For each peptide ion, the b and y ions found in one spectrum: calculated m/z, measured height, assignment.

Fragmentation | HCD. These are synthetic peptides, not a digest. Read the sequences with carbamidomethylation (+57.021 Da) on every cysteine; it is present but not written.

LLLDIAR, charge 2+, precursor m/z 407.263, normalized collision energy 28
175.119 = 0.054 y1+,
227.175 = 0.241 b2+,
246.156 = 0.025 y2+,
294.179 = 0.019 y5++,
350.721 = 0.014 y6++,
359.240 = 0.179 y3+,
474.267 = 0.270 y4+,
587.351 = 1.000 y5+,
700.435 = 0.198 y6+

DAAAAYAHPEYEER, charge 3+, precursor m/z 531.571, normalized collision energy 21
175.119 = 0.006 y1+,
187.071 = 0.406 b2+,
258.108 = 0.276 b3+,
304.162 = 0.024 y2+,
329.146 = 0.099 b4+,
400.183 = 0.031 b5+,
411.685 = 0.013 y6++,
480.215 = 0.039 y7++,
515.733 = 0.065 y8++,
563.246 = 0.005 b6+,
596.267 = 0.004 y4+,
597.265 = 0.236 y9++,
632.783 = 0.715 y10++,
668.302 = 0.901 y11++,
703.820 = 1.000 y12++,
725.310 = 0.002 y5+,
739.339 = 0.005 y13++,
771.342 = 0.002 b8+,
822.363 = 0.073 y6+,
959.422 = 0.014 y7+,
1030.459 = 0.005 y8+

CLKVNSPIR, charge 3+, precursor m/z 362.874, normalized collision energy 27
175.119 = 0.265 y1+,
193.132 = 0.293 y3++,
236.648 = 0.047 y4++,
251.146 = 0.015 b4++,
274.122 = 0.100 b2+,
288.203 = 0.307 y2+,
308.168 = 0.024 b5++,
351.684 = 0.013 b6++,
385.256 = 1.000 y3+,
402.217 = 0.049 b3+,
407.251 = 0.143 y7++,
463.793 = 0.060 y8++,
472.288 = 0.277 y4+,
501.285 = 0.122 b4+,
586.331 = 0.164 y5+,
615.328 = 0.074 b5+,
685.399 = 0.140 y6+,
702.360 = 0.018 b6+,
813.494 = 0.005 y7+

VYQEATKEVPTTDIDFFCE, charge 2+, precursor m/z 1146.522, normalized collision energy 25
263.139 = 0.028 b2+,
308.091 = 0.658 y2+,
391.198 = 0.055 b3+,
455.159 = 0.283 y3+,
520.240 = 0.049 b4+,
591.277 = 0.078 b5+,
602.228 = 0.064 y4+,
692.325 = 0.068 b6+,
717.255 = 0.049 y5+,
731.857 = 0.031 b13++,
788.399 = 0.018 b14++,
820.420 = 0.042 b7+,
830.339 = 0.028 y6+,
845.912 = 0.054 b15++,
919.446 = 0.048 b16++,
945.366 = 0.011 y7+,
949.463 = 0.263 b8+,
992.981 = 0.008 b17++,
1046.414 = 0.024 y8+,
1048.531 = 1.000 b9+,
1072.996 = 0.007 b18++,
1145.584 = 0.021 b10+,
1244.514 = 0.473 y10+,
1343.582 = 0.023 y11+,
1347.679 = 0.037 b12+,
1462.706 = 0.047 b13+,
1575.790 = 0.048 b14+,
1600.720 = 0.010 y13+,
1690.817 = 0.062 b15+,
1701.768 = 0.017 y14+,
1772.805 = 0.010 y15+,
1837.885 = 0.031 b16+,
1901.847 = 0.009 y16+,
1984.954 = 0.029 b17+